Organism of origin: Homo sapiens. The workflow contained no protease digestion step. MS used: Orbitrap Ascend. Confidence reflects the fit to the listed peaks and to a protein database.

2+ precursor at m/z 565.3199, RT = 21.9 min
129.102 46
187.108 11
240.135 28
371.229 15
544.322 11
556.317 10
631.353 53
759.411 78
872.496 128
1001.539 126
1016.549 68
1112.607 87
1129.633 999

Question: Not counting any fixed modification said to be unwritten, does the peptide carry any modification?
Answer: Modifications to report: none.

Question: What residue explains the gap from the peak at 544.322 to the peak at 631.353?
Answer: With a residue mass of 87.032, serine (S) matches the gap of 87.031.

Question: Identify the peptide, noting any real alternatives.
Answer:
#1 KEIQSQQRL - very high

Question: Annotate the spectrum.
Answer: 544.322 y4, 631.353 y5, 759.411 y6, 872.496 y7, 1001.539 y8, 371.229 b3, 240.135 b2-H2O, 556.317 precursor-H2O 2+, 1129.633 precursor

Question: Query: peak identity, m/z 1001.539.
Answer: The identity of the m/z 1001.539 peak is y8: the last 8 residues (EIQSQQRL), charge 1+.

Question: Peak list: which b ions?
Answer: b3.